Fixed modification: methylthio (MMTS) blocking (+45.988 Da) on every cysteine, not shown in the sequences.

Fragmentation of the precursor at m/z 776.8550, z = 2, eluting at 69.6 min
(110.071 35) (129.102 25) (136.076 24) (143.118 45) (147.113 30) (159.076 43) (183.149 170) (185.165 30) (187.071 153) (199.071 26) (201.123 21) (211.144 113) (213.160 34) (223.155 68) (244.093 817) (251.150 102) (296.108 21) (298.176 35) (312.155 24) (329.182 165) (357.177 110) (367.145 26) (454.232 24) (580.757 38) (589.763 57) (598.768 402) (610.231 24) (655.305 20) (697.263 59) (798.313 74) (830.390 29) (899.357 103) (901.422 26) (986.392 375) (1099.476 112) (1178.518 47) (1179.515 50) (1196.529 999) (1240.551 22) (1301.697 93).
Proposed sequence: DAGLPLSTTSNEACK (0.99)
Modified residues: only the fixed ones | Formula: C62H105N17O25S2 | Error: +2.9 ppm | Intensity explained: 87% | Backbone bonds with an ion: 12 of 14 | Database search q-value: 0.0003 | Precursor neutral mass: 1551.695 Da
Assignments: y1-H2O (129.102); y1 (147.113); a2 (159.076); int(LP-CO) (183.149); b2 (187.071); int(LS) (201.123); int(LP) (211.144); b3 (244.093); y2 (296.108); int(PLS) (298.176); a4 (329.182); b4 (357.177); y3 (367.145); b5 (454.232); y11-H2O²⁺ (589.763); y11²⁺ (598.768); y5 (610.231); y12²⁺ (655.305); y6 (697.263); y7 (798.313); y8 (899.357); y9 (986.392); y10 (1099.476); y11-H2O (1178.518); y11-H2O+i (1179.515); y11 (1196.529)

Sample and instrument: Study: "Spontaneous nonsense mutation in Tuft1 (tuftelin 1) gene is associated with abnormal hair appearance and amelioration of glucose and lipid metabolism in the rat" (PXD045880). Sample: Rattus norvegicus. The sample: strain: BXH6 recombinant inbred; material: liver; genotype: wild type. The protease here was trypsin. Run on Orbitrap Exploris 480, fragmented with HCD.